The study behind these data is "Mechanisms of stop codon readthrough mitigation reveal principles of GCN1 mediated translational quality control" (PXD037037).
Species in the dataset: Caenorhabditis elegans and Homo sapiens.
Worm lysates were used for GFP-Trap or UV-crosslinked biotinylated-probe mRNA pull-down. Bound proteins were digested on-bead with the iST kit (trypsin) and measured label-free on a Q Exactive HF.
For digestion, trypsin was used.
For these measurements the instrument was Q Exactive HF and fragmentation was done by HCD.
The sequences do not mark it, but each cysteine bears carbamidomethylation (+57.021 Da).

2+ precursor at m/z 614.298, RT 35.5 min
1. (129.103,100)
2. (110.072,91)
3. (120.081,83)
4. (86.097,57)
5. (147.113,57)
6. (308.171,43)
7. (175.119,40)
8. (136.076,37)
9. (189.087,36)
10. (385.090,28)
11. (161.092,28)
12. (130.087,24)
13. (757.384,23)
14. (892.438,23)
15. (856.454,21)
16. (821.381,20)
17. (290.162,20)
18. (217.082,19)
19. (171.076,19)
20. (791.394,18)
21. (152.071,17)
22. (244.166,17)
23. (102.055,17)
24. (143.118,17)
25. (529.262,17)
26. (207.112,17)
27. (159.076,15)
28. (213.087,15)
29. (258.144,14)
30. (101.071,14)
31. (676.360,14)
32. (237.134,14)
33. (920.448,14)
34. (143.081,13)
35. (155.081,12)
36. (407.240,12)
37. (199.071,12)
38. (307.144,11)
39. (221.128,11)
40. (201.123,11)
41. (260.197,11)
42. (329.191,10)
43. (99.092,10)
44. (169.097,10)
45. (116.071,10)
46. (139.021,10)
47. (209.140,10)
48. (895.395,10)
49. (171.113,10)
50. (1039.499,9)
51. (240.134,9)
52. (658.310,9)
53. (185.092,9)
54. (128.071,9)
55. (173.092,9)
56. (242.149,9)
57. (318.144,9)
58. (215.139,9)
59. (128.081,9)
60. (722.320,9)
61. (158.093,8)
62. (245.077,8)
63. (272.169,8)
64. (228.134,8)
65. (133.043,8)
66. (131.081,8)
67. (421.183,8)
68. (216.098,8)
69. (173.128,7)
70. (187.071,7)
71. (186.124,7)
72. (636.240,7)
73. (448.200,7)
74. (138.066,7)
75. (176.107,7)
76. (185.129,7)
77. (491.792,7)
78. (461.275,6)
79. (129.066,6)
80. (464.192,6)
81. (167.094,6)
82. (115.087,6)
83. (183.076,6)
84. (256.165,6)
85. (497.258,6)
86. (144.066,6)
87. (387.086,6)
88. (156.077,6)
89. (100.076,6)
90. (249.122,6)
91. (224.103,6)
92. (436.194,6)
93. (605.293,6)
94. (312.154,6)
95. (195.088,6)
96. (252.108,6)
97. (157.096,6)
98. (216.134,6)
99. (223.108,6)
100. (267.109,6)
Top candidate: TSFTDSQNTVK
Confidence: secure, 99%
Modified residues: none; Chemical formula: C51H82N14O21; Theoretical neutral mass: 1226.5779 Da; Cleavages seen: 6 of 10; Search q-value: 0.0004; Protein: WSN domain-containing protein (CELE_W03F11.4, O01777); Position in protein: 608-618; Organism: Caenorhabditis elegans; Measured neutral mass: 1226.581 Da; Order not shown by the fragments: T1-S2, S6-Q7, N8-V10
Peak assignments:
imm Q	101.071
imm F	120.081
y1-H2O	129.103
y1-NH3	130.087
y1	147.113
a2	161.092
b2-H2O	171.076
b2	189.087
b3-H2O	318.144
y4	461.275
prec-H2O²⁺	605.293
y6	676.360
y7	791.394
y8	892.438
y9	1039.499